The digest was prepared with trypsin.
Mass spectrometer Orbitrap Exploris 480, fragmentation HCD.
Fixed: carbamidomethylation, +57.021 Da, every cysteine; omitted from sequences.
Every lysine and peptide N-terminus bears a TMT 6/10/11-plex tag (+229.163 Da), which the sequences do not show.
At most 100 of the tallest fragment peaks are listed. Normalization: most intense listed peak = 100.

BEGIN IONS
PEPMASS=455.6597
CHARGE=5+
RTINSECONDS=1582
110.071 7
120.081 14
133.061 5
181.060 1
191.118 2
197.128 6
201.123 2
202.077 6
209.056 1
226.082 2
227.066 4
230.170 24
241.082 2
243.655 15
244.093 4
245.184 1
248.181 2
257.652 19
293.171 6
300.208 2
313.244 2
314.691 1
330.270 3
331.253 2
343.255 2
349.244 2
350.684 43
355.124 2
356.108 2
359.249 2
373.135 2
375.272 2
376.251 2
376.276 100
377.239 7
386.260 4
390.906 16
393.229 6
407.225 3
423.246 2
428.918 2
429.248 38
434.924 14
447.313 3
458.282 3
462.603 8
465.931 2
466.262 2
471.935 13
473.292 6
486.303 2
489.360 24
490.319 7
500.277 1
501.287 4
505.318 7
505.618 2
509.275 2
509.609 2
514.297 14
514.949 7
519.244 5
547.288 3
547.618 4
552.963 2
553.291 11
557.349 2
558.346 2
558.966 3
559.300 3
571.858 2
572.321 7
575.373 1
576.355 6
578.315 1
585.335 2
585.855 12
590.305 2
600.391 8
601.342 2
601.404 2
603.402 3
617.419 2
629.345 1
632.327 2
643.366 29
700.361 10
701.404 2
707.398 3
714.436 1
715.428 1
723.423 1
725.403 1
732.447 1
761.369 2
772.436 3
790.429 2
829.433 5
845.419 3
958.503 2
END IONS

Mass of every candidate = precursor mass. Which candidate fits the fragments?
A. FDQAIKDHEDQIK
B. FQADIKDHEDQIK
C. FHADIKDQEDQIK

Which one? C, FHADIKDQEDQIK.

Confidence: 0.99
Labelled peaks: 110.071 (imm(H)), 120.081 (imm(F)), 230.170 (cleaved tag), 244.093 (internal DQ), 245.184 (y2 2+), 257.652 (b2 2+), 293.171 (b3 2+), 349.244 (a1), 350.684 (b4 2+), 355.124 (internal DQE-H2O), 359.249 (y1-NH3), 373.135 (internal DQE), 376.276 (y1), 377.239 (b1), 390.906 (b6 3+), 407.225 (b5 2+), 429.248 (b7 3+), 471.935 (b8 3+), 473.292 (internal KD), 486.303 (a2), 489.360 (y2), 514.297 (b2), 514.949 (b9 3+), 553.291 (b10 3+), 585.335 (b3), 585.855 (b6 2+), 600.391 (y3-NH3), 617.419 (y3), 643.366 (b7 2+), 700.361 (b4), 701.404 (internal DIKD), 707.398 (b8 2+), 714.436 (y4-H2O), 732.447 (y4), 829.433 (b10 2+)